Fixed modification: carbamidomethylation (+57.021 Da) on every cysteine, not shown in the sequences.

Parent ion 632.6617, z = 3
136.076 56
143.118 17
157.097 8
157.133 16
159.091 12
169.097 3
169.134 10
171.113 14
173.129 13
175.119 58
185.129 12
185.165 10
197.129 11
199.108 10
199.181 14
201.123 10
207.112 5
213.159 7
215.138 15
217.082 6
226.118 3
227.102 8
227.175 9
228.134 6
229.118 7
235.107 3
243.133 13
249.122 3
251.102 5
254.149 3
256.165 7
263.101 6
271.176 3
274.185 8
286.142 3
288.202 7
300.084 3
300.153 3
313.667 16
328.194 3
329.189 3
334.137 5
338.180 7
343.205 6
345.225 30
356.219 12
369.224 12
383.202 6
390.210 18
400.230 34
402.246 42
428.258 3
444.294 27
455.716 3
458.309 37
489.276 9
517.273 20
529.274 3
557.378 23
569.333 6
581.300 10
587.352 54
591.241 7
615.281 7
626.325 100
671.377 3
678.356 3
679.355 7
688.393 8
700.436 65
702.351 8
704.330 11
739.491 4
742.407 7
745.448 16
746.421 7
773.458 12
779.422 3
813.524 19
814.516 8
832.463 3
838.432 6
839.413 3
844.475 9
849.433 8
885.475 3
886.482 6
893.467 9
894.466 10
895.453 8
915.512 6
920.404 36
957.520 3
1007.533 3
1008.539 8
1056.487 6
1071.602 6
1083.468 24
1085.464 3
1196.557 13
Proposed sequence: KMSEDLTDYLLELGIR
Confidence: firm, 99%
Modifications: none | Elemental formula: C83H138N20O28S | Monoisotopic mass: 1894.9710 Da | Error: -4.1 ppm | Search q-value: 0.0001 | Protein's organism: Frankia alni | Neutral mass: 1894.963 Da | Order not fixed by the main ion series: K1-S3, E4-D5, T7-D8
Ions assigned:
y6	700.436
y1	175.119
imm(Y)	136.076
y5	587.352
y4	458.309
b8	920.404
y3	345.225
b9	1083.468
y13 3+	517.273
y7	813.524
b10	1196.557
LLE internal	356.219
b6	704.330
b5	591.241
y2	288.202
ELG internal	300.153
y2-NH3	271.176

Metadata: The sample is from Frankia alni ACN14a. The sample: strain: ACN14a. Peptides were generated by digestion with trypsin. Recorded on Q Exactive.